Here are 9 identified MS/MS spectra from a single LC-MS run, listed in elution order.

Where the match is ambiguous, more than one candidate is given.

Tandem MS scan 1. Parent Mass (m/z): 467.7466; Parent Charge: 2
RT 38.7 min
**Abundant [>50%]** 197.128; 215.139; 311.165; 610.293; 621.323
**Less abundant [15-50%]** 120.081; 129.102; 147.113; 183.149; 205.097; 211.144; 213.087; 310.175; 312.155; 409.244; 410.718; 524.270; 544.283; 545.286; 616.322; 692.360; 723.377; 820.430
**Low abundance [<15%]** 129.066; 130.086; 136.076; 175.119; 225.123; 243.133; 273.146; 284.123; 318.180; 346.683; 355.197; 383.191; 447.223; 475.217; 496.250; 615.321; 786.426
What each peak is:
129.102,y1-H2O
130.086,y1-NH3
136.076,imm Y
147.113,y1
213.087,internal PD
215.139,a2
225.123,b2-H2O
243.133,b2
284.123,internal APD
310.175,y2
311.165,y5^2
312.155,internal PDV
346.683,y6^2
383.191,internal APDV
409.244,y3
475.217,internal PDVY
524.270,y4
621.323,y5
692.360,y6
Interpretation: ELAPDVYK, very high
Modified residues: none; Theoretical neutral mass: 933.4807 Da; Share of listed intensity explained: 56%; Precursor neutral mass: 933.479 Da; Residues whose order the peaks leave open: E1-L2
Probable second peptide in the scan: IPLNYASR [z=2] - y1 175.119, b2 211.144, y4 496.250, y5 610.293, y6 723.377, y7 820.430

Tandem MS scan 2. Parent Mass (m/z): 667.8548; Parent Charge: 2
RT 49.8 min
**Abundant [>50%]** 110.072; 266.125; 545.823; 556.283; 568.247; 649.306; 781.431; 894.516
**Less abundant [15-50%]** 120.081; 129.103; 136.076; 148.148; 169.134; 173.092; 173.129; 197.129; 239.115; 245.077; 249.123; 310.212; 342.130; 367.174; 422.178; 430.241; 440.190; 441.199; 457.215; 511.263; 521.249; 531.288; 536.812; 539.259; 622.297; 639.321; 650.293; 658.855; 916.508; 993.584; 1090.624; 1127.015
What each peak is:
110.072,imm H
245.077,b2
310.212,internal PVI
342.130,b3
430.241,y4
441.199,b4
531.288,y5
536.812,y10-H2O^2
545.823,y10^2
658.855,precursor-H2O^2
781.431,y7
894.516,y8
993.584,y9
Interpretation: EDPVILHTPTGR, very high
Modified residues: none; Theoretical neutral mass: 1333.6990 Da; Share of listed intensity explained: 33%; Precursor neutral mass: 1333.695 Da; Residues whose order the peaks leave open: E1-D2, L6-H7, P9-R12

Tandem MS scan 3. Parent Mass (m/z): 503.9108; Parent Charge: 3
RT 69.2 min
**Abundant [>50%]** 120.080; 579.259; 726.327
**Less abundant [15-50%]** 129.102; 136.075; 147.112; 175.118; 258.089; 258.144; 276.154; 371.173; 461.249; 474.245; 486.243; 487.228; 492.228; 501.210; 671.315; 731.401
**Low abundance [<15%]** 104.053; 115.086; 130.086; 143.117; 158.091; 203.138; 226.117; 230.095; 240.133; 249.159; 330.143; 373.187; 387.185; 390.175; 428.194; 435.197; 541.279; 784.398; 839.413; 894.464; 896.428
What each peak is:
120.080,imm F
129.102,y1-H2O
130.086,y1-NH3
147.112,y1
226.117,b2-H2O
230.095,internal PC(cam)-CO
258.089,internal PC(cam)
258.144,y2-H2O
276.154,y2
371.173,internal PC(cam)I
387.185,y3-H2O
428.194,internal PC(cam)IG
492.228,y4
501.210,b4
541.279,internal PC(cam)IGL
579.259,y5
671.315,b6
726.327,y6
784.398,b7
839.413,y7
896.428,y8
Interpretation: DKPC(cam)IGLFSSEEK, very high
Modified residues: carbamidomethylation on C4; Theoretical neutral mass: 1508.7181 Da; Share of listed intensity explained: 64%; Precursor neutral mass: 1508.711 Da; Residues whose order the peaks leave open: D1-C4, S10-E11

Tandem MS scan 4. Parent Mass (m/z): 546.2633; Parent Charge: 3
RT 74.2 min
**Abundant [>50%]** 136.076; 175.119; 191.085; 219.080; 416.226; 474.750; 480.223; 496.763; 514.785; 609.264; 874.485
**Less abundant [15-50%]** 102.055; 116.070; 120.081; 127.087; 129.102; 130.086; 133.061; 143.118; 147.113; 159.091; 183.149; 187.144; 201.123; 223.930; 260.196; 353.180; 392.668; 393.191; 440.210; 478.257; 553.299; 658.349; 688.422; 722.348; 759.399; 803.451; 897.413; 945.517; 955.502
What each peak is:
102.055,imm E
175.119,y1
183.149,a2
393.191,y3
416.226,y4-CH4SO
480.223,y4
553.299,b5
609.264,y5
658.349,y6-CH4SO
722.348,y6
759.399,y7-CH4SO
897.413,b8-H2O
Interpretation: LPDLNC(cam)TTIESAM(ox)R, high
Modified residues: carbamidomethylation on C6 and oxidation on M13; Theoretical neutral mass: 1635.7596 Da; Share of listed intensity explained: 33%; Precursor neutral mass: 1635.768 Da; Residues whose order the peaks leave open: L1-N5, C6-T8, A12-M13

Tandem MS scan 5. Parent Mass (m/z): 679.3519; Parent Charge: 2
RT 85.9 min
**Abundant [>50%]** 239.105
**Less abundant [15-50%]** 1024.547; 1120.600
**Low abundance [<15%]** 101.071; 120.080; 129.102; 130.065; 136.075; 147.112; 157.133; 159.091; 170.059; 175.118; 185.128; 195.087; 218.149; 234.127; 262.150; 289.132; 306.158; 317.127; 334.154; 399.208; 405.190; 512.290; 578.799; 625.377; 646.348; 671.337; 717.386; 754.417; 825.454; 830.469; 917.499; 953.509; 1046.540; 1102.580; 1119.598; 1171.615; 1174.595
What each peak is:
101.071,imm Q
120.080,imm F
159.091,imm W
175.118,y1
262.150,y2
306.158,a2
334.154,b2
399.208,y3
405.190,b3
512.290,y4
625.377,y5
754.417,y6
825.454,y7
953.509,y8
1024.547,y9
1171.615,y10
Interpretation: WFAQAELIHSR, very high
Modified residues: none; Theoretical neutral mass: 1356.6939 Da; Share of listed intensity explained: 32%; Precursor neutral mass: 1356.689 Da; Residues whose order the peaks leave open: none
Probable second peptide in the scan: ALQESLASELAAR [z=2] - b2 185.128, y6 646.348, y7 717.386, y8 830.469, y9 917.499, y10 1046.540, y11 1174.595

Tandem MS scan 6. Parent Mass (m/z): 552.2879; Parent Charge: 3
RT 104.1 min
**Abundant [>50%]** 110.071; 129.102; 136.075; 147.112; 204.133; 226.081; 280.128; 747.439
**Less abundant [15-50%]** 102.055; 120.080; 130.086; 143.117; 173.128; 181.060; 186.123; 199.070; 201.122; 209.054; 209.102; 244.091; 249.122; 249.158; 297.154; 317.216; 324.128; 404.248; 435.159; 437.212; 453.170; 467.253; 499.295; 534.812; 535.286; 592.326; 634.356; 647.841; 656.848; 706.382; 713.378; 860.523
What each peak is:
102.055,a1
110.071,imm H
129.102,y1-H2O
130.086,y1-NH3
147.112,y1
173.128,internal SL-CO
186.123,y2-H2O
201.122,internal SL
204.133,y2
209.102,internal AH
226.081,b2-H2O
244.091,b2
317.216,y3
324.128,internal DAH
404.248,y4
437.212,internal DAHI
453.170,internal EDAH
499.295,y9^2
534.812,y10^2
535.286,y5
592.326,y11^2
634.356,y6
647.841,y12-H2O^2
656.848,y12^2
706.382,y13^2
747.439,y7
860.523,y8
Interpretation: ENVEDAHILVMSLGK, very high
Modified residues: none; Theoretical neutral mass: 1653.8396 Da; Share of listed intensity explained: 70%; Precursor neutral mass: 1653.842 Da; Residues whose order the peaks leave open: E1-N2

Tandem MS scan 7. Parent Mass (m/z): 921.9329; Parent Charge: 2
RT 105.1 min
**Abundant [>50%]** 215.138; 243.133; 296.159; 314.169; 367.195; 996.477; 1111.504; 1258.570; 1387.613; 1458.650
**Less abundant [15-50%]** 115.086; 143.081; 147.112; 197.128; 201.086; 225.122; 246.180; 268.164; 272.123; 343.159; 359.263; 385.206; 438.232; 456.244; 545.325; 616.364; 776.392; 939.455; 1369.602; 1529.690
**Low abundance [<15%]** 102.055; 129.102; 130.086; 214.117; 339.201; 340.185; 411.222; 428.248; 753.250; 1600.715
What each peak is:
102.055,a1
115.086,internal AA-CO
129.102,y1-H2O
130.086,y1-NH3
143.081,internal AA
147.112,y1
201.086,internal AE
214.117,internal AAA
215.138,a2
225.122,b2-H2O
243.133,b2
246.180,y2
272.123,internal AAE
296.159,b3-H2O
314.169,b3
343.159,internal AAAE
359.263,y3
367.195,b4-H2O
385.206,b4
428.248,a5
438.232,b5-H2O
456.244,b5
545.325,y5
616.364,y6
776.392,y7
939.455,y8
996.477,y9
1111.504,y10
1258.570,y11
1369.602,y12-H2O
1387.613,y12
1458.650,y13
1529.690,y14
1600.715,y15
Interpretation: ELAAAEFDGYC(cam)AGELVK, very high
Modified residues: carbamidomethylation on C11; Theoretical neutral mass: 1841.8506 Da; Share of listed intensity explained: 92%; Precursor neutral mass: 1841.851 Da; Residues whose order the peaks leave open: E1-L2, G13-E14

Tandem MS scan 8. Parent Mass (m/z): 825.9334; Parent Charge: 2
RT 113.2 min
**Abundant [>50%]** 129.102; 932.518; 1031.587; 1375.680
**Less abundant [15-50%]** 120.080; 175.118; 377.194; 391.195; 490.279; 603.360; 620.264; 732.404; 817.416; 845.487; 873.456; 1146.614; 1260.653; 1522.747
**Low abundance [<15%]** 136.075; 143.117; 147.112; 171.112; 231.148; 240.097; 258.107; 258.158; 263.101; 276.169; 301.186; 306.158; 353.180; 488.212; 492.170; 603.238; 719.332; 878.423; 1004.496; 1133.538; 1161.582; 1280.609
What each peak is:
120.080,imm F
175.118,y1
258.158,b2-H2O
263.101,internal FD
276.169,b2
306.158,y2
377.194,y3
391.195,b3
488.212,b4-NH3
490.279,y4
492.170,internal FDND
603.238,b5-NH3
603.360,y5
620.264,b5
719.332,b6
732.404,y6
817.416,precursor-NH3^2
845.487,y7
932.518,y8
1031.587,y9
1146.614,y10
1161.582,b10
1260.653,y11
1375.680,y12
1522.747,y13
Interpretation: KFDNDVSLEIIAMR, very high
Modified residues: none; Theoretical neutral mass: 1649.8447 Da; Share of listed intensity explained: 68%; Precursor neutral mass: 1649.852 Da; Residues whose order the peaks leave open: none

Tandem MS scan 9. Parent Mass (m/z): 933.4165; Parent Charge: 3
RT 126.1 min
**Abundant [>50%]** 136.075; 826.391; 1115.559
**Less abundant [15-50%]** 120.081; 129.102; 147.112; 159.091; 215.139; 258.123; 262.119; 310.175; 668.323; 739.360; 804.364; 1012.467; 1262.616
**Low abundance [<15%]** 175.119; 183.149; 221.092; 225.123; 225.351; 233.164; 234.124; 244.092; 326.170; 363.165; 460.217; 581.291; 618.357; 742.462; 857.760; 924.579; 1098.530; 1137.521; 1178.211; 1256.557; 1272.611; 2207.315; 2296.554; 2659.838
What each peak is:
129.102,y1-H2O
136.075,imm Y
147.112,y1
159.091,imm W
221.092,b2
310.175,y2
581.291,y5
668.323,y6
739.360,y7
826.391,y8
1012.467,y9
1137.521,b11
Interpretation: YGANVDGYSPIYNENEWSASGDVYK, high
Modified residues: none; Theoretical neutral mass: 2797.2144 Da; Share of listed intensity explained: 42%; Precursor neutral mass: 2797.228 Da; Residues whose order the peaks leave open: Y1-G2, A3-I11, Y12-E16, G21-V23

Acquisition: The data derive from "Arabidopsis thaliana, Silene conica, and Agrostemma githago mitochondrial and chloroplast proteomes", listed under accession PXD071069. Percoll-gradient chloroplasts from rosette leaves; lysis with PreOmics iST buffer, S-trap trypsin digestion; nanoLC (EASY-nLC 1200, Aurora 25 cm C18, 160 min gradient) on Q Exactive HF, positive ESI, data-dependent top-12 MS/MS; label-free quantification. Recorded for this sample: organism: Arabidopsis thaliana; strain: Col-0; material: purified chloroplasts from rosette leaves; time: about 9 weeks after sowing; medium: potting mix, short day (10 h light); extract: PreOmics iST lysis, S-trap tryptic digest. The protease here was trypsin. Run on Q Exactive HF, fragmented with HCD.